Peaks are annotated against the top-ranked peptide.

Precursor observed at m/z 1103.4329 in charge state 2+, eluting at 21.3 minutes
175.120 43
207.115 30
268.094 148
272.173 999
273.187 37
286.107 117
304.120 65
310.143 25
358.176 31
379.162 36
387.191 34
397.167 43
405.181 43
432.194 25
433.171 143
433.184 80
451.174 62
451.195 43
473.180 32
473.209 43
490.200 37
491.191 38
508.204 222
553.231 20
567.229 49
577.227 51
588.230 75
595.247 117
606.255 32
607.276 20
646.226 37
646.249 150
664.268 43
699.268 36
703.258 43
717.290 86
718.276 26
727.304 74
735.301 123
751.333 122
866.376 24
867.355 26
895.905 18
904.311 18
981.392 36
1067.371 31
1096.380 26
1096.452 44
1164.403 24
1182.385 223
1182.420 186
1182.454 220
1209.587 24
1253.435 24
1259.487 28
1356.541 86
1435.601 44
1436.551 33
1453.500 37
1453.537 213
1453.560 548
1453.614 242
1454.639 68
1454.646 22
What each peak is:
  175.120 y1 +R
  272.173 y2 +P
  387.191 y3 +D
  607.276 y5 +GY
  751.333 y7 +GS
  866.376 y8 +D
  981.392 y9 +D
  1259.487 y11 +YD
  1356.541 y12 +P
  1453.560 y13 +P
  727.304 y13^2
  304.120 b3 +(ac)-SSS
  451.174 b4 +F
  508.204 b5 +G
  595.247 b6 +S
  1435.601 y13-H2O
  1436.551 y13-NH3
  286.107 b3-H2O
  433.171 b4-H2O
  490.200 b5-H2O
  577.227 b6-H2O
  664.268 b7-H2O
  735.301 b8-H2O
  358.176 internal PPY
  379.162 internal SSFG
  588.230 internal PPYDD
  703.258 internal PPYDDD
ID: (ac)-SSSFGSSAPPYDDDGSGYDPR (prob. 0.99)
PTMs: acetylation on the N-terminus
Chemical formula: C93H128N24O39
Theoretical neutral mass: 2204.8771 Da
Cleavages seen: 14 of 20
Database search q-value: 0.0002
Measured neutral mass: 2204.851 Da
Order not fixed by the main ion series: S1-S3, S7-A8, Y11-D12, G15-S16, G17-Y18

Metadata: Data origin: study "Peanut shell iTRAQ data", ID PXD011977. The sample comes from Arachis hypogaea. The sample: run type: fraction series; material: shell; extract: high-pH reversed-phase peptide fraction; itraq channels: mixed treatment conditions. Digested with trypsin. Spectra were acquired on TripleTOF 5600.